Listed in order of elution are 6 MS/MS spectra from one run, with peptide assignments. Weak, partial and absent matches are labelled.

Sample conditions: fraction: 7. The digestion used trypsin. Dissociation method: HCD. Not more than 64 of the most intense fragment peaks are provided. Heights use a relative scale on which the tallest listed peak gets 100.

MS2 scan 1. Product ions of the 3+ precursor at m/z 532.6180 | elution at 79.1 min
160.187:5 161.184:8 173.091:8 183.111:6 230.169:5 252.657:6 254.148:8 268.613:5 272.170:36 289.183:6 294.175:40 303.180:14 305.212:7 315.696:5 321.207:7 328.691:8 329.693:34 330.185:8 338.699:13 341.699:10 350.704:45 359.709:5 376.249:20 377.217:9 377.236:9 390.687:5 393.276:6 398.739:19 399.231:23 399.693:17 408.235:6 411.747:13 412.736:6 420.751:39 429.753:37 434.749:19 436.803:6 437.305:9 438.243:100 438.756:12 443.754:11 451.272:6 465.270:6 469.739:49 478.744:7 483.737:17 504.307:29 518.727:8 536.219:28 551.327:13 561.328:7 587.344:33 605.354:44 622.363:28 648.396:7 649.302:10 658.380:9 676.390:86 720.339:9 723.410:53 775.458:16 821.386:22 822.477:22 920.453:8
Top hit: [TMTpro]-AQTAVTALPS[Phospho]PR
Est. probability: 99%
Annotated peaks: 173.091 = int TA | 268.613 = y4++ | 272.170 = y2+ | 305.212 = tag ion | 376.249 = b1+ | 411.747 = y8-H3PO4++ | 438.243 = y4-H3PO4+ | 504.307 = b2+ | 536.219 = y4+ | 551.327 = y5-H3PO4+ | 587.344 = b3-H2O+ | 605.354 = b3+ | 622.363 = y6-H3PO4+ | 648.396 = a4+ | 649.302 = y5+ | 658.380 = b4-H2O+ | 676.390 = b4+ | 720.339 = y6+ | 723.410 = y7-H3PO4+ | 775.458 = b5+ | 821.386 = y7+ | 822.477 = y8-H3PO4+ | 920.453 = y8+

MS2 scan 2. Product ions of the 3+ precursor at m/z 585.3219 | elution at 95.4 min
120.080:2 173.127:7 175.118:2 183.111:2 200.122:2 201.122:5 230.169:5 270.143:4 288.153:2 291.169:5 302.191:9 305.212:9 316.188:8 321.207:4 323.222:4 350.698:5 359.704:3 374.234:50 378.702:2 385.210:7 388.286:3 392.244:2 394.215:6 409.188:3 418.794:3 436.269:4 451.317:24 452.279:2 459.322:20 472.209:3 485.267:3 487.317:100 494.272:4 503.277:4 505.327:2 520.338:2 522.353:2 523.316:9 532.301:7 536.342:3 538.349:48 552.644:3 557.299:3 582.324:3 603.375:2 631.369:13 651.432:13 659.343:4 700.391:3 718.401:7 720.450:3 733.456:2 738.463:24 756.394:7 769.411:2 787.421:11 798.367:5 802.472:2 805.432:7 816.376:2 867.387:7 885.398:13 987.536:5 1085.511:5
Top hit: [TMTpro]-S[Phospho]ASVSSISLSK[TMTpro]
Est. probability: 55%
Runners-up: [TMTpro]-SAS[Phospho]VSSISLSK[TMTpro] (45%)
The site of the modification is ambiguous.
Annotated peaks, assuming the first: 270.143 = int SSI-H2O | 288.153 = int SSI | 305.212 = tag ion | 451.317 = y1+ | 472.209 = b1+ | 520.338 = y2-H2O+ | 532.301 = b3-H3PO4+ | 538.349 = y2+ | 631.369 = b4-H3PO4+ | 651.432 = y3+ | 718.401 = b5-H3PO4+ | 720.450 = y4-H2O+ | 738.463 = y4+ | 798.367 = b5-H2O+ | 805.432 = b6-H3PO4+ | 816.376 = b5+ | 885.398 = b6-H2O+ | 1085.511 = b8-H2O+

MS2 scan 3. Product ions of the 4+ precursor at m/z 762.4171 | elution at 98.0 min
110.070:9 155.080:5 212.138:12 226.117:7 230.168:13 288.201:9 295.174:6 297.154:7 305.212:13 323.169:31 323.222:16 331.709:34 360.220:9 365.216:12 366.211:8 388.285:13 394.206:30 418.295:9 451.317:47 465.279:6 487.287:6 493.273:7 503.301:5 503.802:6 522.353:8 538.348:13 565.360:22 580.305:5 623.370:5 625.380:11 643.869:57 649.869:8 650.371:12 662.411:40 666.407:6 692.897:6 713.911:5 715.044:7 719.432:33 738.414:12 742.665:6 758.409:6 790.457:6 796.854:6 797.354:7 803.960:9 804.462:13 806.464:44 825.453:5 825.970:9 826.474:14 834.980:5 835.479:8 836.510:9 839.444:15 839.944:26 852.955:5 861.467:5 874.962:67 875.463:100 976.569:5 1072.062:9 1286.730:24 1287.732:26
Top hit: [TMTpro]-LSAVSSRPTT[Phospho]PPVAPPQAVSGPNK[TMTpro]
Est. probability: 45%
Runners-up: [TMTpro]-LS[Phospho]AVSSRPTTPPVAPPQAVSGPNK[TMTpro] (15%); [TMTpro]-LSAVSSRPT[Phospho]TPPVAPPQAVSGPNK[TMTpro] (10%); [TMTpro]-LSAVS[Phospho]SRPTTPPVAPPQAVSGPNK[TMTpro] (10%); none of these (20%)
The site of the modification is ambiguous.
Annotated peaks, assuming the first: 155.080 = int GP | 226.117 = int PQ | 297.154 = int PQA | 305.212 = tag ion | 323.169 = int PPQ | 331.709 = y3++ | 360.220 = y4++ | 365.216 = int PPVA | 394.206 = int APPQ | 418.295 = b1+ | 451.317 = y1+ | 493.273 = int PPQAV | 503.301 = b7++ | 503.802 = b7++ isotope | 565.360 = y2+ | 580.305 = int PPQAVS | 643.869 = b10-H3PO4++ | 649.869 = y10++ | 650.371 = y10++ isotope | 662.411 = y3+ | 719.432 = y4+ | 790.457 = b13-H3PO4++ | 806.464 = y5+ | 825.970 = b14-H3PO4++ | 826.474 = b14-H3PO4++ isotope | 839.444 = b13++ | 839.944 = b13++ isotope | 874.962 = b14++ | 875.463 = b14++ isotope | 976.569 = y7+ | 1286.730 = b10-H3PO4+ | 1287.732 = b10-H3PO4+ isotope

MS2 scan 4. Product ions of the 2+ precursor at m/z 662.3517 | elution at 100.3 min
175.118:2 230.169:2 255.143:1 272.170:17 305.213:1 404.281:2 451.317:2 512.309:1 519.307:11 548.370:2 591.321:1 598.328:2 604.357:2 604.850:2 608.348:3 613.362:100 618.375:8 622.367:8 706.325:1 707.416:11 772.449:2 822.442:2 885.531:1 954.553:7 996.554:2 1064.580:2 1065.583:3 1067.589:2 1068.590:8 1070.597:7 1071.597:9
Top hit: [TMTpro]-VDVPGLS[Phospho]PR
Est. probability: 99%
Annotated peaks: 175.118 = y1+ | 255.143 = y2-NH3+ | 272.170 = y2+ | 305.213 = tag ion | 404.281 = b1+ | 519.307 = b2+ | 608.348 = y6-H3PO4+ | 613.362 = precursor-H3PO4++ | 618.375 = b3+ | 706.325 = y6+ | 707.416 = y7-H3PO4+ | 772.449 = b5+ | 822.442 = y8-H3PO4+ | 885.531 = b6+ | 954.553 = b7-H3PO4+

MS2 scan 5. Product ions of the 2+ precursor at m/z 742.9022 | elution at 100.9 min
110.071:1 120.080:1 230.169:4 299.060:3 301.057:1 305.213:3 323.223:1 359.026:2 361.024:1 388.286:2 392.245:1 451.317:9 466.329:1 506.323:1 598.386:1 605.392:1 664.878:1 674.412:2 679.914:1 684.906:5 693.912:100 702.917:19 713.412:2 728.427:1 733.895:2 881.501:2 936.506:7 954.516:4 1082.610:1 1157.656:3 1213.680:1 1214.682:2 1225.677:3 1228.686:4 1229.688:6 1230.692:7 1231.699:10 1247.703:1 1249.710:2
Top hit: [TMTpro]-EPGPPT[Phospho]AK[TMTpro]
Est. probability: 30%
Runners-up: none of these (70%)
Annotated peaks: 305.213 = tag ion | 451.317 = y1+ | 605.392 = y3-H3PO4+ | 693.912 = precursor-H3PO4++ | 733.895 = precursor-H2O++ | 936.506 = b7-H3PO4+ | 954.516 = y6+

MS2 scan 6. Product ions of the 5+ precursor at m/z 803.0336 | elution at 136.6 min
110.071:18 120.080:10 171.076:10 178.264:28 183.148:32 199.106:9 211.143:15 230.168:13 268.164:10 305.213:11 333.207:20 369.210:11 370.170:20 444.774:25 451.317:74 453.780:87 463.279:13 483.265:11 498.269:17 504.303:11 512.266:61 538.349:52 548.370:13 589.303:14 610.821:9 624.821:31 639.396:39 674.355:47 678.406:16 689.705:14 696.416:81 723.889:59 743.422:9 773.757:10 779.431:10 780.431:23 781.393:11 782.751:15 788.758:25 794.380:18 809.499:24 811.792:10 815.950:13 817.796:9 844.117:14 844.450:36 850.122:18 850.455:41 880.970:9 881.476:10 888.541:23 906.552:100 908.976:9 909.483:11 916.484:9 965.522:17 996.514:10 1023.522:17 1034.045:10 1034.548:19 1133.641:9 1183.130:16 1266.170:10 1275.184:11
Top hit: [TMTpro]-RAS[Phospho]AGPVPGAVVIAEGLHPSLPSPTGNSTPLGTSK[TMTpro]
Est. probability: 75%
Runners-up: none of these (25%)
Annotated peaks: 110.071 = immonium H | 183.148 = int LP-CO | 199.106 = int PT | 211.143 = int LP | 268.164 = int PLG | 305.213 = tag ion | 369.210 = int TPLG | 370.170 = int PTGN | 444.774 = y6-H2O++ | 451.317 = y1+ | 453.780 = y6++ | 463.279 = b7-H3PO4++ | 504.303 = y7++ | 512.266 = b7++ | 538.349 = y2+ | 589.303 = b9++ | 624.821 = b10++ | 639.396 = y3+ | 674.355 = b11++ | 678.406 = y4-H2O+ | 689.705 = b18+++ | 696.416 = y4+ | 723.889 = b12++ | 780.431 = b13++ | 788.758 = b21+++ | 809.499 = y5+ | 815.950 = b14++ | 850.122 = b23+++ | 850.455 = b23+++ isotope | 888.541 = y6-H2O+ | 906.552 = y6+ | 908.976 = b16++ | 909.483 = b16++ isotope | 965.522 = b17++ | 1023.522 = b7+ | 1034.045 = b18++ | 1034.548 = b18++ isotope | 1133.641 = b21-H3PO4++ | 1266.170 = b23-NH3++